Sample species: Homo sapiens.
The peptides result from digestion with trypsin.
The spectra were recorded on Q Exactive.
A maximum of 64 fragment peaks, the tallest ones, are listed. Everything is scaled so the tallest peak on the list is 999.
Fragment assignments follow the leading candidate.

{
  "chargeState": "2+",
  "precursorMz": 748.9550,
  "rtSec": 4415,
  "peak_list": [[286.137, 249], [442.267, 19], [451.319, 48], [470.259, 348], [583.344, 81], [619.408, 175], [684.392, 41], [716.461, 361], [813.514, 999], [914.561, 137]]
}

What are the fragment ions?
y1: 451.319
y3: 619.408
y4: 716.461
y5: 813.514
b3: 684.392

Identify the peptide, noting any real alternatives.
(tmtpro)-EHLPPPAK(tmtpro)
How sure: 95%

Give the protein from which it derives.
NADH-cytochrome b5 reductase 2 (CYB5R2, Q6BCY4), residues 235 to 242.

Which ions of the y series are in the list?
y1, y3, y4 and y5.

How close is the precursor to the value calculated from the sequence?
Theoretical m/z = 748.9577, thus error = -3.6 ppm.